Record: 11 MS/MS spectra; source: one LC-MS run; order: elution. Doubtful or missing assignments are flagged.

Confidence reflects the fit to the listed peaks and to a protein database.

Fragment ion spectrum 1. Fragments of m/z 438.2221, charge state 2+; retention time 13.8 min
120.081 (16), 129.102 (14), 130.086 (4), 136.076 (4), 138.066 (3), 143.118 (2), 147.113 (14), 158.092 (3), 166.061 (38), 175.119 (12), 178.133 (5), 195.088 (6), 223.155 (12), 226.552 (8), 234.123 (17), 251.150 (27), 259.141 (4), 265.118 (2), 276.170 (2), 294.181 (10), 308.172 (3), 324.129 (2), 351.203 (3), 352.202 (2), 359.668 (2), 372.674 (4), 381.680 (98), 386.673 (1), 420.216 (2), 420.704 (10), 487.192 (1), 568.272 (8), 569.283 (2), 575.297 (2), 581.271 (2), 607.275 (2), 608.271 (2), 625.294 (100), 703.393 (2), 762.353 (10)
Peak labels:
| m/z | ion |
|---|---|
| 136.076 | Y immonium |
| 158.092 | y1-NH3 |
| 175.119 | y1 |
| 195.088 | internal HG |
| 223.155 | a2 |
| 251.150 | b2 |
| 259.141 | y2-NH3 |
| 265.118 | internal YT |
| 276.170 | y2 |
| 308.172 | b3 |
| 324.129 | internal HGE |
| 372.674 | y6-H2O++ |
| 381.680 | y6++ |
| 487.192 | internal HGEY |
| 568.272 | y4 |
| 608.271 | y5-NH3 |
| 625.294 | y5 |
| 762.353 | y6 |
Match: IHGEYTR
Estimated probability: 99%
Modifications: none | Residues the ladder does not order: E4-Y5

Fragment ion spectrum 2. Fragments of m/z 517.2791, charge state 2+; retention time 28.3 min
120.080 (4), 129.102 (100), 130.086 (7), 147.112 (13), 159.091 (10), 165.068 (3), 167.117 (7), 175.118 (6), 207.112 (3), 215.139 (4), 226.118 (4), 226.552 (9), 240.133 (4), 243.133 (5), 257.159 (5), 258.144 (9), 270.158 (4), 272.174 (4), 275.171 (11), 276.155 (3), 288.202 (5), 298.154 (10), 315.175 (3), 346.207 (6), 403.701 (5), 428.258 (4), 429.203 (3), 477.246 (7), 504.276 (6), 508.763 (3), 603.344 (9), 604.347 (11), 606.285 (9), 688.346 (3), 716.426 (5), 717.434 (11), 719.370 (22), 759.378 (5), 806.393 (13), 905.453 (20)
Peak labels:
| m/z | ion |
|---|---|
| 129.102 | y1-H2O |
| 130.086 | y1-NH3 |
| 147.112 | y1 |
| 159.091 | W immonium |
| 257.159 | y2-H2O |
| 258.144 | y2-NH3 |
| 275.171 | y2 |
| 298.154 | b2-NH3 |
| 315.175 | b2 |
| 346.207 | y3 |
| 428.258 | b3 |
| 477.246 | y4 |
| 508.763 | precursor-NH3++ |
| 606.285 | y5 |
| 688.346 | b5 |
| 719.370 | y6 |
| 759.378 | b6 |
| 905.453 | y7 |
Match: KWIEMAQK
Estimated probability: 99%
Modifications: none | Residues the ladder does not order: none

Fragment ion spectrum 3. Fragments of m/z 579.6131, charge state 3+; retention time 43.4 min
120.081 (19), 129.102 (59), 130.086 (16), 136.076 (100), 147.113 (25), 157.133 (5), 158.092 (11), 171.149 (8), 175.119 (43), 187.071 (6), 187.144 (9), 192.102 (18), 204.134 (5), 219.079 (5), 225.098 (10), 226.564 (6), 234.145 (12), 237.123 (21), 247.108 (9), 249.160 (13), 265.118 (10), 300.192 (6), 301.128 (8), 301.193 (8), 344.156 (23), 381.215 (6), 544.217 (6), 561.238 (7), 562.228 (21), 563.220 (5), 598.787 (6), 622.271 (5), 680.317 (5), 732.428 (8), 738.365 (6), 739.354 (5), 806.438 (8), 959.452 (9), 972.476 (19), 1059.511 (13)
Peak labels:
| m/z | ion |
|---|---|
| 120.081 | F immonium |
| 129.102 | y1-H2O |
| 130.086 | y1-NH3 |
| 136.076 | Y immonium |
| 147.113 | y1 |
| 225.098 | internal HS |
| 234.145 | y2 |
| 237.123 | a2 |
| 247.108 | b2-H2O |
| 265.118 | b2 |
| 301.128 | internal YH |
| 381.215 | y3 |
| 598.787 | y10++ |
| 622.271 | b10++ |
| 680.317 | y11++ |
| 738.365 | y6 |
| 972.476 | y8 |
| 1059.511 | y9 |
Match: YTLYHSPHDEIFSK
Estimated probability: 99%
Modifications: none | Residues the ladder does not order: Y1-T2, P7-H8, D9-E10

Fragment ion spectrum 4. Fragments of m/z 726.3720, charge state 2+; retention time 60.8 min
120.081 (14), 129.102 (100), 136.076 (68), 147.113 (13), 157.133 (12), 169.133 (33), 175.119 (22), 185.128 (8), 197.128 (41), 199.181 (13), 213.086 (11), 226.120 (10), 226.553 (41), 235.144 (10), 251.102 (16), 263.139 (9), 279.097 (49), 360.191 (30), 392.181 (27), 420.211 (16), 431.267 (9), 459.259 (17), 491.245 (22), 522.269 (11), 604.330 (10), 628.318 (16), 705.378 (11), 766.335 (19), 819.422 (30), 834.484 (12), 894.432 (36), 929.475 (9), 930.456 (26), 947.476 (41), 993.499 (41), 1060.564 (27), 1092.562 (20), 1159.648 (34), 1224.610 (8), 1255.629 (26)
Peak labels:
| m/z | ion |
|---|---|
| 129.102 | y1-H2O |
| 136.076 | Y immonium |
| 147.113 | y1 |
| 251.102 | a2 |
| 279.097 | b2 |
| 392.181 | b3 |
| 420.211 | y4 |
| 491.245 | y5 |
| 522.269 | y10-NH3++ |
| 604.330 | y6 |
| 705.378 | y7 |
| 819.422 | y8 |
| 929.475 | y9-H2O |
| 930.456 | y9-NH3 |
| 947.476 | y9 |
| 1060.564 | y10 |
Match: YDIIQNTIASGEK
Estimated probability: 99%
Modifications: none | Residues the ladder does not order: Y1-D2, S10-E12

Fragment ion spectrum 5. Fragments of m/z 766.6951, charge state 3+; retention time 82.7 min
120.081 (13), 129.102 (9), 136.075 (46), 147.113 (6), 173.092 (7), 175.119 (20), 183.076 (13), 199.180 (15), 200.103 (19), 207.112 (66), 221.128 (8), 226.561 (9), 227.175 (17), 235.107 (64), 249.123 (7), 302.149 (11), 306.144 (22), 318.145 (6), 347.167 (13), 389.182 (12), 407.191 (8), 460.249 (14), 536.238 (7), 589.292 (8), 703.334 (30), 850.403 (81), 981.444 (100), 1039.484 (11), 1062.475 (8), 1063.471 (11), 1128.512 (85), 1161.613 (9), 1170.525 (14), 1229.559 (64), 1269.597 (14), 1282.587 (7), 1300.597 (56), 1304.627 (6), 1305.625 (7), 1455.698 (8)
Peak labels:
| m/z | ion |
|---|---|
| 120.081 | F immonium |
| 129.102 | y1-H2O |
| 147.113 | y1 |
| 183.076 | b2-NH3 |
| 200.103 | b2 |
| 1039.484 | y8 |
| 1170.525 | y9 |
| 1269.597 | y10 |
| 1455.698 | y12 |
Match: AQSEQGELSVVMC(cam)DIDNFKK
Estimated probability: 90%
Modifications: carbamidomethylation on C13 | Residues the ladder does not order: A1-Q2, S3-L8, S9-V10, C13-K19

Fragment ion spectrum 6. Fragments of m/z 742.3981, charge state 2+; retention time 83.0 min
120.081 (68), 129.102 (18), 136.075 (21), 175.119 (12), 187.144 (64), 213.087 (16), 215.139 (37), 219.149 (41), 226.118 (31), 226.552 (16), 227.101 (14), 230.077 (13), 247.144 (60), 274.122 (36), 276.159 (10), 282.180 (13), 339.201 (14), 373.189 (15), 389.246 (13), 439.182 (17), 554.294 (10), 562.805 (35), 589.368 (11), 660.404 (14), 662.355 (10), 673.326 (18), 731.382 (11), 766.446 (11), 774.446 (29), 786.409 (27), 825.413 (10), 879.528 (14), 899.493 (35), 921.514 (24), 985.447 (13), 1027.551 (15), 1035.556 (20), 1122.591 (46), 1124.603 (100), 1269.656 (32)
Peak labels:
| m/z | ion |
|---|---|
| 120.081 | F immonium |
| 175.119 | y1 |
| 187.144 | a2 |
| 215.139 | b2 |
| 389.246 | y3 |
| 589.368 | y5 |
| 660.404 | y6 |
| 774.446 | y7 |
| 921.514 | y8 |
| 1035.556 | y9 |
| 1122.591 | y10 |
| 1269.656 | y11 |
Match: TLFSNFNATVLTR
Estimated probability: 99%
Modifications: none | Residues the ladder does not order: T1-L2, T9-V10, L11-T12
Likely interfering peptide: VFLPQLLQESGPR, charge 2, m/z 742.42; its peaks: b2 247.144, y6 673.326, y7 786.409, y8 899.493, y9 1027.551, y10 1124.603

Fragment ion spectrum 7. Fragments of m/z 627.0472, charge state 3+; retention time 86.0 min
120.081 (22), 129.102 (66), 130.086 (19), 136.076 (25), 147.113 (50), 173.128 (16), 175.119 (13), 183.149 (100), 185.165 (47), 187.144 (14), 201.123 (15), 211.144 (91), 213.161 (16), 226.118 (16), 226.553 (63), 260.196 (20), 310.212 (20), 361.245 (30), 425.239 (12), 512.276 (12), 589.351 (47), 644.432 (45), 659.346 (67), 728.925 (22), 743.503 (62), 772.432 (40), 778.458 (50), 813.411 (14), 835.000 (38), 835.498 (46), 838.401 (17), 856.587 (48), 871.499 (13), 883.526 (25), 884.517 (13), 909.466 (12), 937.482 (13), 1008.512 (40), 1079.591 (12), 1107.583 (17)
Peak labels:
| m/z | ion |
|---|---|
| 129.102 | y1-H2O |
| 130.086 | y1-NH3 |
| 147.113 | y1 |
| 183.149 | a2 |
| 185.165 | internal LV-CO |
| 211.144 | b2 |
| 213.161 | internal LV |
| 260.196 | y2 |
| 310.212 | internal PLV |
| 361.245 | y3 |
| 425.239 | internal PLVD |
| 512.276 | b9++ |
| 589.351 | y16+++ |
| 644.432 | y6 |
| 728.925 | y13++ |
| 743.503 | y7 |
| 778.458 | y14++ |
| 835.000 | y15++ |
| 835.498 | y15++ M+1 |
| 856.587 | y8 |
| 883.526 | y16++ |
Match: LPLVDENNKLVGLITIK
Estimated probability: 99%
Modifications: none | Residues the ladder does not order: D5-K9, G12-I14
Likely interfering peptide: YFREEIVAVLGNELAR, charge 3, m/z 627.01; its peaks: y1 175.119, y6 659.346, y7 772.432, y8 871.499, b7 937.482, b8 1008.512, b9 1107.583

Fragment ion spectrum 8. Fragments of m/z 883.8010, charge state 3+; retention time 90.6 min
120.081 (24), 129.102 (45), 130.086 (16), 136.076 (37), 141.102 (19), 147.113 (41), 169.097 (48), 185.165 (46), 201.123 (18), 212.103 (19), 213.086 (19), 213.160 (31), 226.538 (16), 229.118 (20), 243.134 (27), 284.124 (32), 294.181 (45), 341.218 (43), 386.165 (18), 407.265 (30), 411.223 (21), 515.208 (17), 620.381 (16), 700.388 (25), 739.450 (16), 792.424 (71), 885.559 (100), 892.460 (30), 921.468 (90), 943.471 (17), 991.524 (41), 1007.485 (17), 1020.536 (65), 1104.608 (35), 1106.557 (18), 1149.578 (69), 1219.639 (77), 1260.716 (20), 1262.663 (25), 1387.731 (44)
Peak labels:
| m/z | ion |
|---|---|
| 120.081 | F immonium |
| 129.102 | y1-H2O |
| 130.086 | y1-NH3 |
| 136.076 | Y immonium |
| 141.102 | internal PA-CO |
| 147.113 | y1 |
| 169.097 | internal PA |
| 185.165 | a2 |
| 201.123 | internal EV-CO |
| 213.086 | internal DP |
| 213.160 | b2 |
| 229.118 | internal EV |
| 243.134 | internal IE |
| 284.124 | internal DPA |
| 294.181 | y2 |
| 341.218 | b3 |
| 386.165 | internal GDNV |
| 407.265 | y3 |
| 411.223 | internal PAIE |
| 620.381 | y5 |
| 792.424 | y7 |
| 892.460 | b7 |
| 921.468 | y8 |
| 991.524 | b8 |
| 1020.536 | y9 |
| 1104.608 | b9 |
| 1149.578 | y10 |
| 1219.639 | b10 |
| 1262.663 | y11 |
| 1387.731 | b12 |
Match: LVQMYKEVIDPAIEVEGDNVIFK
Estimated probability: 99%
Modifications: none | Residues the ladder does not order: L1-V2, M4-E7, P11-A12, G17-D18, N19-V20

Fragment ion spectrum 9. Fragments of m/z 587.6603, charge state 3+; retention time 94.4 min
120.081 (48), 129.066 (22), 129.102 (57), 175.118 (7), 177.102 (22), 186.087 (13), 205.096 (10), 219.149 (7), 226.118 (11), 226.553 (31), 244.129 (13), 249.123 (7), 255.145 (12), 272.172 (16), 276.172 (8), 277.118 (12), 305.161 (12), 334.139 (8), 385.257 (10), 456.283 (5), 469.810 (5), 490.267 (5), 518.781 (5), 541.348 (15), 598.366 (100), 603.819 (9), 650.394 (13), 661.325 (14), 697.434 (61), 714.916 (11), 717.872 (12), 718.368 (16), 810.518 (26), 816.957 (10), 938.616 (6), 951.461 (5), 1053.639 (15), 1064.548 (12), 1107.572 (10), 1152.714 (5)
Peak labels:
| m/z | ion |
|---|---|
| 120.081 | F immonium |
| 129.066 | b2 |
| 175.118 | y1 |
| 177.102 | internal GF-CO |
| 186.087 | b3 |
| 205.096 | internal GF |
| 244.129 | internal DK |
| 249.123 | internal FE-CO |
| 255.145 | y2-NH3 |
| 272.172 | y2 |
| 277.118 | internal FE |
| 334.139 | internal GFE |
| 385.257 | y3 |
| 456.283 | internal VDKI |
| 469.810 | y9++ |
| 490.267 | internal FVDK |
| 541.348 | y5 |
| 598.366 | y6 |
| 650.394 | y12++ |
| 697.434 | y7 |
| 714.916 | y13++ |
| 810.518 | y8 |
| 816.957 | y15++ |
| 938.616 | y9 |
| 951.461 | b9 |
| 1053.639 | y10 |
| 1064.548 | b10 |
| 1152.714 | y11 |
Match: GAGFEFVDKIVGGVIPR
Estimated probability: 99%
Modifications: none | Residues the ladder does not order: G1-A2, G13-V14

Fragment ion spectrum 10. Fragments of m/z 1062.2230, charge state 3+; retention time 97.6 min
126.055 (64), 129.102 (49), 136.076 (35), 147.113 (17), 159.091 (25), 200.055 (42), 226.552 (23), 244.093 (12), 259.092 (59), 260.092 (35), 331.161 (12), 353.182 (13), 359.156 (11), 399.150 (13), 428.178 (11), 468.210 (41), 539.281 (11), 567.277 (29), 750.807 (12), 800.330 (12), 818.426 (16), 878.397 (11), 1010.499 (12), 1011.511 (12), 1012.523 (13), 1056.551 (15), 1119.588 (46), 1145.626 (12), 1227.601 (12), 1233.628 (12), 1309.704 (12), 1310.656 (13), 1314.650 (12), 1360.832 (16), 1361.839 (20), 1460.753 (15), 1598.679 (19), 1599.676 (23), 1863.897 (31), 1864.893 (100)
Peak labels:
| m/z | ion |
|---|---|
| 129.102 | y1-H2O |
| 147.113 | y1 |
| 353.182 | b3 |
| 359.156 | internal SGDV |
| 468.210 | b4 |
| 539.281 | a5 |
| 567.277 | b5 |
| 818.426 | y8 |
| 1056.551 | precursor-NH3+++ |
| 1119.588 | y11 |
| 1309.704 | y25++ |
| 1460.753 | y14 |
Match: (pyro)-QIQDVESLKSEVTGVKNNISTLSGDVEALK
Estimated probability: 60%

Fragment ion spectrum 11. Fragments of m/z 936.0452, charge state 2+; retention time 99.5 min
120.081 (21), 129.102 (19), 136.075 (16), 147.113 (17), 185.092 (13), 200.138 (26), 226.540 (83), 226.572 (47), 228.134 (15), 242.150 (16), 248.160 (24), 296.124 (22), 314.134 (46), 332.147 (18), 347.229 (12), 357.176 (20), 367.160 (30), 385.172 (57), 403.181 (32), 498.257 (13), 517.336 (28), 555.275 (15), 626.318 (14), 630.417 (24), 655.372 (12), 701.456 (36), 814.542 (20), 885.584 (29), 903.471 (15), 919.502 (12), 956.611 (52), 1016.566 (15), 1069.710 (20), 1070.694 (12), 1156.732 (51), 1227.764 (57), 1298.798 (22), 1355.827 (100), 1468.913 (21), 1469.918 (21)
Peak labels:
| m/z | ion |
|---|---|
| 129.102 | y1-H2O |
| 147.113 | y1 |
| 242.150 | internal ALG |
| 248.160 | y2 |
| 314.134 | b3-H2O |
| 332.147 | b3 |
| 347.229 | y3 |
| 385.172 | b4-H2O |
| 403.181 | b4 |
| 498.257 | b5-H2O |
| 517.336 | y5 |
| 555.275 | b6-H2O |
| 626.318 | b7-H2O |
| 630.417 | y6 |
| 701.456 | y7 |
| 814.542 | y8 |
| 885.584 | y9 |
| 956.611 | y10 |
| 1069.710 | y11 |
| 1156.732 | y12 |
| 1227.764 | y13 |
| 1298.798 | y14 |
| 1355.827 | y15 |
| 1468.913 | y16 |
| 1469.918 | y16 M+1 |
Match: ETTALGAASLAAIALGLVTK
Estimated probability: 99%
Modifications: none | Residues the ladder does not order: E1-T3, G16-L17

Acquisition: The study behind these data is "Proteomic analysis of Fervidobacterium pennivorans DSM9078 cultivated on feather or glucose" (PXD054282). Source species: Fervidobacterium pennivorans DSM 9078. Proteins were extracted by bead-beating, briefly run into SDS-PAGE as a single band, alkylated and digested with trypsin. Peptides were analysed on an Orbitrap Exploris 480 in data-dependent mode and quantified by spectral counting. Sample details: strain: DSM 9078; genome: CP003260. Enzyme used for proteolysis: trypsin. Analysis was carried out on Orbitrap Exploris 480.